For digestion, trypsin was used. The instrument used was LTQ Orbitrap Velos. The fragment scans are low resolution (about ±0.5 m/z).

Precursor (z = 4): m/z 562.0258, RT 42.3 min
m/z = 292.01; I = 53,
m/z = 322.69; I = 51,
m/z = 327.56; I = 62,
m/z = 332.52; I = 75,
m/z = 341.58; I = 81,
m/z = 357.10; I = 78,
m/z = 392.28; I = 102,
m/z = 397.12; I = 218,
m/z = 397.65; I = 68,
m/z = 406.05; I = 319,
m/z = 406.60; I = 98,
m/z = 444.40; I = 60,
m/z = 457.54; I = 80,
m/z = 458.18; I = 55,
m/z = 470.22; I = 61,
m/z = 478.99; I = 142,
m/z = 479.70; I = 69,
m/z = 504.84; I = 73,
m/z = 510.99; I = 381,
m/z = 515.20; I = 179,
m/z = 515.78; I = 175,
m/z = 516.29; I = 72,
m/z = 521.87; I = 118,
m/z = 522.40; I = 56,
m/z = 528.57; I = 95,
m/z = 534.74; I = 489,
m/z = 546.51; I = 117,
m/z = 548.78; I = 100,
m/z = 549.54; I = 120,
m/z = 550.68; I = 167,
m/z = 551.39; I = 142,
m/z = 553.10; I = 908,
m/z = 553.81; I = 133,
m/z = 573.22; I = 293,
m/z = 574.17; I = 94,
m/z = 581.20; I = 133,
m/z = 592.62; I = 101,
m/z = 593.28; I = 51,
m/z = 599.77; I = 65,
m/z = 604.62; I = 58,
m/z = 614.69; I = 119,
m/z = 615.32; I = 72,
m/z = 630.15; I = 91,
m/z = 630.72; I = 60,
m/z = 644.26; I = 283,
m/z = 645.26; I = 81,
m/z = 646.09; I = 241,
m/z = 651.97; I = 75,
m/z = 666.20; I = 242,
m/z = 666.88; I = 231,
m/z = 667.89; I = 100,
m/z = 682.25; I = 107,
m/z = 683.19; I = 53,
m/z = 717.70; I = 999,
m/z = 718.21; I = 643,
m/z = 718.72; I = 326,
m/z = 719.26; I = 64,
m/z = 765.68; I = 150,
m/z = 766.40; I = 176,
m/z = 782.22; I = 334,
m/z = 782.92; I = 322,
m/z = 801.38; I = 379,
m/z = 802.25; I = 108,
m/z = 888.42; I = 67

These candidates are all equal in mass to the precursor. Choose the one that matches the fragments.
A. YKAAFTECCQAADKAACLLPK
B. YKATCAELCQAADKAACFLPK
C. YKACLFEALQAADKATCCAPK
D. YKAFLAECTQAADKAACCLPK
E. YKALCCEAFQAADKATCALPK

A
Count the b and y ions that match: 31 for A, 8 for B, 4 for C, 6 for D and 14 for E.

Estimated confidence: near certain
Explained peaks: 292.01 b2 | 322.69 y6²⁺ | 341.58 b6²⁺ | 357.10 y3 | 406.05 b7²⁺ | 470.22 y4 | 478.99 y14³⁺ | 479.70 y9²⁺ | 510.99 b14³⁺ | 515.20 y10²⁺ | 534.74 b15³⁺ | 550.68 y11²⁺ | 573.22 y5 or b10²⁺ | 581.20 b5 | 614.69 y12²⁺ | 644.26 y6 or b12²⁺ | 666.20 y13²⁺ | 682.25 b6 | 683.19 b6 isotope | 717.70 y14²⁺ | 765.68 b14²⁺ | 782.22 y15²⁺ | 801.38 b15²⁺ | 888.42 b17²⁺